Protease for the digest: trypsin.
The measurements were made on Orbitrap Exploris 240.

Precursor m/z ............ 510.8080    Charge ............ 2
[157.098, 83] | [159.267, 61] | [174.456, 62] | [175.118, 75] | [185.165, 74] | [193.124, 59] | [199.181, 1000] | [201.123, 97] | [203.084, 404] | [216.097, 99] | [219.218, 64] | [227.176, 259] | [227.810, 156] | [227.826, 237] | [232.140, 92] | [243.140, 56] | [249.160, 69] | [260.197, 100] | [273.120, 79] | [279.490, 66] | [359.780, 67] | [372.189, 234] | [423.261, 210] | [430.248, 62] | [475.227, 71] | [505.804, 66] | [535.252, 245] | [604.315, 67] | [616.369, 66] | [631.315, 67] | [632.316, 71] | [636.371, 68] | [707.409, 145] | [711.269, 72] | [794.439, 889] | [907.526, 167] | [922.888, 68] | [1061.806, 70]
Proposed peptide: LLSANVYIK - 0.99
Chemical formula: C48H81N11O13
Error: -0.1 ppm
Backbone bonds with an ion: 6 of 8
Measured neutral mass: 1019.601 Da
Order taken from the database: N5-V6, I8-K9
Explained peaks: 260.20 = y2; 423.26 = y3; 636.37 = y5; 707.41 = y6; 794.44 = y7; 907.53 = y8; 227.18 = b2; 199.18 = a2; 201.12 = LS internal; 273.12 = SAN internal; 372.19 = SANV internal